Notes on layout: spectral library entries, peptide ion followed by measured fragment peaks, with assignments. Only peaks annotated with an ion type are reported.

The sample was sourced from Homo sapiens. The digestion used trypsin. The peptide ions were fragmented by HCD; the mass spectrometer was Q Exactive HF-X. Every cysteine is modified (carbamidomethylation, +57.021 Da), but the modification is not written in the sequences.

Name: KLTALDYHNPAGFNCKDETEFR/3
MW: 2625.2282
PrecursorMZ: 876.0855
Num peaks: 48
120.081 137 imm. F
136.076 110 imm. Y
173.092 175 int. TA
175.119 384 y1+
224.176 160 b2-H2O+
242.188 306 b2+
252.109 380 int. HN
301.130 248 int. YH
322.188 811 y2+
343.233 105 b3+
414.272 120 b4+
415.172 211 int. YHN
416.161 134 int. DYH
471.759 220 b8++
527.358 116 b5+
528.777 392 b9++
530.200 136 int. DYHN
552.280 326 y4+
642.383 204 b6+
681.322 604 y5+
701.812 141 y11++
702.317 192 y11++ 13C
785.851 553 y13++
795.693 145 y20+++
796.351 680 y6+
805.453 208 b7+
834.369 110 y14-NH3++
842.873 300 y14++
870.418 111 p-NH3+++
911.404 222 y15++
924.443 255 y7+
942.517 198 b8+
992.942 283 y16++
1050.450 201 y17++
1056.554 293 b9+
1084.478 260 y8+
1142.506 131 y19++
1184.515 111 y20-NH3++
1193.046 229 y20++
1193.540 432 y20++ 13C
1198.518 369 y9+
1345.581 131 y10+
1402.613 442 y11+
1473.635 134 y12+
1553.659 131 y13-NH3+
1570.702 999 y13+
1667.694 109 y14-NH3+
1684.717 205 y14+
Posterior probability: 0.99